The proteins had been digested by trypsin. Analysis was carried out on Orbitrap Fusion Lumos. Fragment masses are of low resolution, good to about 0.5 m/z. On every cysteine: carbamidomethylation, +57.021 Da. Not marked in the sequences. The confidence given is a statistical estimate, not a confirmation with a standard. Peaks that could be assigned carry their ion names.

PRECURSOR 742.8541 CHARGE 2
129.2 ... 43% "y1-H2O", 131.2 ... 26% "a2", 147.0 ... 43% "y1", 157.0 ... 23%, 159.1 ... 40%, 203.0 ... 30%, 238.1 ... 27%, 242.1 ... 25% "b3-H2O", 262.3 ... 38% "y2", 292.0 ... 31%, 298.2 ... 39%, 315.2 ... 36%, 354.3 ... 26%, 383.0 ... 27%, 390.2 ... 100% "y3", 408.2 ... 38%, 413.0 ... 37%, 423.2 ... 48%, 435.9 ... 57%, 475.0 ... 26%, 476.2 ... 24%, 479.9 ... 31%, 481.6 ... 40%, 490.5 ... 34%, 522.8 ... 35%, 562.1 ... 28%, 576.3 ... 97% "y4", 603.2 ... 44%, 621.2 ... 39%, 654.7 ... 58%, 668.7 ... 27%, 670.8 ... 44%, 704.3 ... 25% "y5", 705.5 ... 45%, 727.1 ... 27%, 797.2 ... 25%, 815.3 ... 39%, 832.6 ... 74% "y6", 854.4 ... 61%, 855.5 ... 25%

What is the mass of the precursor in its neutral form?
The value is 1483.694 Da, the product of (m/z − 1.00728) and 2.

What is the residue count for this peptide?
It contains 12 residues.

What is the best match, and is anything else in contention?
GTTETYQQWKDK (99%)

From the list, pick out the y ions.
y1, y2, y3, y4, y5 and y6.